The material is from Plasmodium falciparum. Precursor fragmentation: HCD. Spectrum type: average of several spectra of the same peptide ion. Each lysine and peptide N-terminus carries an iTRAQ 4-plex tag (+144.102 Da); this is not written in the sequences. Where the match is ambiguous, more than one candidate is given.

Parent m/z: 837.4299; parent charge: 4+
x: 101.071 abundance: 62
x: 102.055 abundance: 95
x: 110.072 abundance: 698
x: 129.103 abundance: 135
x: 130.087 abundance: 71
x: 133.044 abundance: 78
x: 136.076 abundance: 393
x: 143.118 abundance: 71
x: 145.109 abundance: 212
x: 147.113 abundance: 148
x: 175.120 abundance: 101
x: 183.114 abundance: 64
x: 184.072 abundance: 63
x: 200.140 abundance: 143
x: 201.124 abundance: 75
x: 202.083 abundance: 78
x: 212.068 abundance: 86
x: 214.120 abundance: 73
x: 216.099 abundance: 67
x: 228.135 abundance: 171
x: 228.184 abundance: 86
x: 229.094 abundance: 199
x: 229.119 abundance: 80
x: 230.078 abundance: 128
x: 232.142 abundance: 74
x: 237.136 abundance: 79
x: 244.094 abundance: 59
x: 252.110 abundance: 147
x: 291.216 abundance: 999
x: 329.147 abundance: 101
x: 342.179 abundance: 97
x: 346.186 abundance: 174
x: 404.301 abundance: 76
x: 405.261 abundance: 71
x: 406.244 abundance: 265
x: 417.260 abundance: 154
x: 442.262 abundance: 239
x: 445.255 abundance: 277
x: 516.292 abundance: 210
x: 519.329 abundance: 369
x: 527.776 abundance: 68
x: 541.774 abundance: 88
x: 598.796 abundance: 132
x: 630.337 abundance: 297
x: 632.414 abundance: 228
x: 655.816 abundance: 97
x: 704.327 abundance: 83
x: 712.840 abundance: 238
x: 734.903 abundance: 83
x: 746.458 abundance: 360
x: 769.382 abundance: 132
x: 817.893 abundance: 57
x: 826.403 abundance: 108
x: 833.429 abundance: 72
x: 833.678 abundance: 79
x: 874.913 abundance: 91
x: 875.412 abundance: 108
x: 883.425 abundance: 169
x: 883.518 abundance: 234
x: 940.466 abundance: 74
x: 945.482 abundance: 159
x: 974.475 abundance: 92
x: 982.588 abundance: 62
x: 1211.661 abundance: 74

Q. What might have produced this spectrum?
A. SNVANISDHNNNLNNISAVNDVHNIIDK (very high, 99%)

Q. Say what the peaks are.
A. 110.072 Imm-H, 145.109 tag ion, 183.114 internal IS-H2O, 200.140 internal NI-CO, 201.124 internal IS, 202.083 internal ND-CO, 214.120 internal NV, 228.135 internal NI, 229.094 internal NN, 229.119 internal ID, 230.078 internal ND, 232.142 b1, 237.136 internal VH, 252.110 internal HN, 291.216 y1, 329.147 internal VND, 342.179 internal NNL, 346.186 b2, 406.244 y2, 417.260 a3, 442.262 y6(2+), 445.255 b3, 516.292 b4, 519.329 y3, 541.774 b9(2+), 598.796 b10(2+), 630.337 b5, 632.414 y4, 655.816 b11(2+), 704.327 b12-NH3(2+), 712.840 b12(2+), 734.903 y12(2+), 746.458 y5, 769.382 b13(2+), 817.893 b14-NH3(2+), 826.403 b14(2+), 874.913 b15-NH3(2+), 875.412 b15-NH3(2+)+i, 883.425 b15(2+), 883.518 y6, 945.482 b8, 974.475 b17-H2O(2+), 982.588 y7, 1211.661 y9

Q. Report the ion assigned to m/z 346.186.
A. The peak at m/z 346.186 is the ion b2, which here means the first 2 residues (SN), charge 1+.

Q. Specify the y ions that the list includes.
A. y1, y2, y3, y4, y5, y6, y7, y9 and y12.

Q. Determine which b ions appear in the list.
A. b1, b2, b3, b4, b5, b8, b9, b10, b11, b12, b13, b14 and b15.